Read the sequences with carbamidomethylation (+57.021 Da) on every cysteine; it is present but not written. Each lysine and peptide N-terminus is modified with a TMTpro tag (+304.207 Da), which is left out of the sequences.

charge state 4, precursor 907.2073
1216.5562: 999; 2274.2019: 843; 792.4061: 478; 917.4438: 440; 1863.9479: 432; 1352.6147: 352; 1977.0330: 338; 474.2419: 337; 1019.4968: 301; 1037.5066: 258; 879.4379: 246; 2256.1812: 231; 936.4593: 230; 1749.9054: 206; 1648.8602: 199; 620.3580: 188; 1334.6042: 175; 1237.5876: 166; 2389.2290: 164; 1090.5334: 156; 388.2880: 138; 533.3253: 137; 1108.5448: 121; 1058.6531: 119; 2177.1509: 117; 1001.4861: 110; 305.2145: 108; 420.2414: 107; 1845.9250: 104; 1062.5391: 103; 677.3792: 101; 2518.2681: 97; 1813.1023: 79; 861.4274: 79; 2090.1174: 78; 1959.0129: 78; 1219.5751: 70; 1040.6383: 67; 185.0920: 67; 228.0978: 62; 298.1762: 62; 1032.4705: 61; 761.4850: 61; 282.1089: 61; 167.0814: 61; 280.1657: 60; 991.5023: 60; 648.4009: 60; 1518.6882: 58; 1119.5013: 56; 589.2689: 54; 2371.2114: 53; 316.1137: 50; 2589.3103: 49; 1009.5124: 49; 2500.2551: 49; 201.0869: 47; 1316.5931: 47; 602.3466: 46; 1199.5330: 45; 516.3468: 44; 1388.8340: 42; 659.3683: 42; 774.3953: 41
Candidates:
* DLSGDSGTAEDPSLLNTKPSDGGTLDGNQR - 0.99
Mods: only the fixed ones; Elemental formula: C137[13C]14H247N39[15N]4O59; Theoretical neutral mass: 3624.8000 Da; Precursor mass error: +0.0 ppm; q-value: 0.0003; Source protein: Opioid growth factor receptor (Ogfr, Q9QXY4); Location: 325-354; Neutral mass: 3624.800 Da; Order taken from the database: G22-L25, G27-R30
Fragment annotation: 167.0814 -> internal PS-18, 185.0920 -> internal PS, 201.0869 -> internal AE, 280.1657 -> internal PSL-18, 298.1762 -> internal PSL, 305.2145 -> cleaved tag, 316.1137 -> internal AED, 420.2414 -> b1, 474.2419 -> y4, 533.3253 -> b2, 589.2689 -> y5, 602.3466 -> b3-18, 620.3580 -> b3, 648.4009 -> internal NTK, 659.3683 -> b4-18, 677.3792 -> b4, 761.4850 -> internal LNTK, 774.3953 -> b5-18, 792.4061 -> b5, 861.4274 -> b6-18, 879.4379 -> b6, 917.4438 -> y9, 936.4593 -> b7, 1009.5124 -> a8, 1019.4968 -> b8-18, 1032.4705 -> y10, 1037.5066 -> b8, 1090.5334 -> b9-18, 1108.5448 -> b9, 1119.5013 -> y11, 1199.5330 -> y12-17, 1216.5562 -> y12, 1219.5751 -> b10-18, 1237.5876 -> b10, 1334.6042 -> b11-18, 1352.6147 -> b11, 1518.6882 -> b13-18, 1648.8602 -> y13, 1749.9054 -> y14, 1845.9250 -> y15-18, 1863.9479 -> y15, 1959.0129 -> y16-18, 1977.0330 -> y16, 2090.1174 -> y17, 2177.1509 -> y18, 2256.1812 -> y19-18, 2274.2019 -> y19, 2371.2114 -> y20-18, 2389.2290 -> y20, 2500.2551 -> y21-18, 2518.2681 -> y21, 2589.3103 -> y22

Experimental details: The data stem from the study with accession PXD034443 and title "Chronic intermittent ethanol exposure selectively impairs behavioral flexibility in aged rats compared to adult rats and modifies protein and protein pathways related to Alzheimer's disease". organism=Rattus norvegicus. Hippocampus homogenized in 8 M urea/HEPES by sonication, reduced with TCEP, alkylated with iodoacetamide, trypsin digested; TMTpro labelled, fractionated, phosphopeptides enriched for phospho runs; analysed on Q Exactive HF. Recorded for this sample: material: hippocampus; time: aged (70 weeks old at start); tmt mix: ethanol gavage and water gavage rats; fraction: 13. Digestion of the proteins employed trypsin. Spectrometer: Q Exactive HF.